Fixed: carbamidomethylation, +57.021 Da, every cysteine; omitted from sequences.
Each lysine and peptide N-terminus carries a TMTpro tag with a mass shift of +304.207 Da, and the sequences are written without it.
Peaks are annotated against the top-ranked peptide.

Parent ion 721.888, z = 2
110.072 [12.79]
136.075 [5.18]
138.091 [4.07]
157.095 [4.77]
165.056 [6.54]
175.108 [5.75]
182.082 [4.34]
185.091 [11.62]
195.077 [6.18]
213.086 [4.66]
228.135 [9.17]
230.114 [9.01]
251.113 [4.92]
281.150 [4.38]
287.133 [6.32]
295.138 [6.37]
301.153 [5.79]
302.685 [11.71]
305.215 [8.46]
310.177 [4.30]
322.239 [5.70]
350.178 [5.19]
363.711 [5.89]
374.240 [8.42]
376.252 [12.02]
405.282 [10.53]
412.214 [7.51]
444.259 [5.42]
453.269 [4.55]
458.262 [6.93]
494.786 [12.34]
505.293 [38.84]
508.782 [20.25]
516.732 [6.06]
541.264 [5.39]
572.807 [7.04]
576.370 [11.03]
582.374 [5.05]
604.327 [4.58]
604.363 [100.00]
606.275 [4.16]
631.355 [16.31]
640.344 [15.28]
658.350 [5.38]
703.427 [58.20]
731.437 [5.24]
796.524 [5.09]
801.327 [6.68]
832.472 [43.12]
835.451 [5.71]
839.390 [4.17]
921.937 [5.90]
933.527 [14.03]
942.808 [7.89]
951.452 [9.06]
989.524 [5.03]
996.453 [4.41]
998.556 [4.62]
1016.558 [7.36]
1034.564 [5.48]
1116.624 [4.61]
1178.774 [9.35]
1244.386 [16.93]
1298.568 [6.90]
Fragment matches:
mz,ion
604.36,b3
703.43,b4
832.47,b5
505.29,b2
933.53,b6
376.25,b1
576.37,a3
228.14,internal QV
230.11,internal TQ
305.22,intact tag
1016.56,b7-H2O
1034.56,b7
136.08,immonium Y
281.15,y2
182.08,y1
Best candidate: AEVVETTQVY (99%)
Formula: C58[13C]7H104N12[15N]2O22 | Monoisotopic mass: 1441.7625 Da | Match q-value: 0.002 | Order not fixed by the main ion series: none

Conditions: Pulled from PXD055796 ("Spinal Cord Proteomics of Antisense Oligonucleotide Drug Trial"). Source species: Homo sapiens. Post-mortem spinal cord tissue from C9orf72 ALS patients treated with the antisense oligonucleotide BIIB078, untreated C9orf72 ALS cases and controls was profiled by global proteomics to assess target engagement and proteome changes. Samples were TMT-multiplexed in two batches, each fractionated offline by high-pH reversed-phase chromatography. Recorded for this sample: run type: fraction series; material: spinal cord tissue; extract: high-pH reversed-phase peptide fraction; fraction: 43. Proteolytic enzyme: trypsin. Run on Orbitrap Astral, fragmented with HCD.